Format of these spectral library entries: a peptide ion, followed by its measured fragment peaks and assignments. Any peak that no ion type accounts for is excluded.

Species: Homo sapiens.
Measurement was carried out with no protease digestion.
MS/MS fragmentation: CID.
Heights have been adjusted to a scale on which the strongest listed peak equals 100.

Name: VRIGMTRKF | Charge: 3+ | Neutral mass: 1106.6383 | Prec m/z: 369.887
|m/e|RelativeIntensity|annotation|
|:-:|:-:|:-:|
|120.08|42|b2-NH3^2|
|166.09|14|y1|
|239.15|12|b2-NH3|
|256.18|10|b2|
|267.16|5|y4-H2O^2|
|276.17|8|y4^2|
|341.69|7|y5^2|
|363.88|100|precursor-H2O^3|
|407.74|21|b7^2|
|426.28|25|b4|
|426.74|11|y7^2|
|450.28|7|y3|
|462.78|6|b8-H2O^2|
|463.28|9|b8-NH3^2|
|471.79|95|b8^2|
|496.28|10|y8-NH3^2|
|504.80|12|y8^2|
|551.33|23|y4|
|557.33|7|b5|
$$$$
Certainty: near certain, 99%

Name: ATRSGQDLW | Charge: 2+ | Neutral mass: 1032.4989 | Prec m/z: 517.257
|m/e|RelativeIntensity|annotation|
|:-:|:-:|:-:|
|205.10|23|y1|
|318.18|9|y2|
|329.19|10|b3|
|406.70|10|b8-NH3^2|
|415.21|16|b8^2|
|601.31|7|b6|
|705.32|5|y6|
|716.33|13|b7|
|829.42|100|b8|
$$$$
Certainty: near certain, 98%